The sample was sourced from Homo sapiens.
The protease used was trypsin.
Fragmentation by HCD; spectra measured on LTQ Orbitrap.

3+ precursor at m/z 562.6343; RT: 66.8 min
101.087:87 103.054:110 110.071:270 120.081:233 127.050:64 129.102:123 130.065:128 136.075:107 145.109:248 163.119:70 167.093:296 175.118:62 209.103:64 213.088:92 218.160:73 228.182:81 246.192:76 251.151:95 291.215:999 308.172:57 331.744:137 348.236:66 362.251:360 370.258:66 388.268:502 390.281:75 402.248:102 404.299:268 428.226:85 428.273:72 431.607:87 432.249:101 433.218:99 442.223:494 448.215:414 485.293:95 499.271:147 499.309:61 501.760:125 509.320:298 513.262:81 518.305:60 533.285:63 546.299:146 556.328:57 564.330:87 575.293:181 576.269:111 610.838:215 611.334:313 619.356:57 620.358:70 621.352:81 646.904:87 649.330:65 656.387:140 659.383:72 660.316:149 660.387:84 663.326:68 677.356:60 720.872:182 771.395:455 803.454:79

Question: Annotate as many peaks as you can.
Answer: 110.07 [immonium H], 120.08 [immonium F], 145.11 [whole tag], 218.16 [a1], 291.22 [y1], 308.17 [internal IH(+57.02)], 362.25 [y2], 433.22 [b6-H2O++], 442.22 [b6++], 448.22 [b3], 499.27 [y6++], 509.32 [y3], 576.27 [b4], 611.33 [y8-NH3++], 656.39 [y4], 677.36 [y9++], 720.87 [y10++], 803.45 [y5]

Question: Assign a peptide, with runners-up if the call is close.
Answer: (+144.10)-TSDQIH(+57.02)FFFAK(+144.10) [fairly high]

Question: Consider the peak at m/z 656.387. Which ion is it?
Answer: The ion at m/z 656.387 is y4, corresponding to the last 4 residues (FFAK), charge 1+.

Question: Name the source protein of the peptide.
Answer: Antithrombin-III (SERPINC1, P01008), residues 147 to 157; number of other genes with the same peptide: 1.

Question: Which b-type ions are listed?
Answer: b3, b4 and b6.

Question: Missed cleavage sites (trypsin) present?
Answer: No.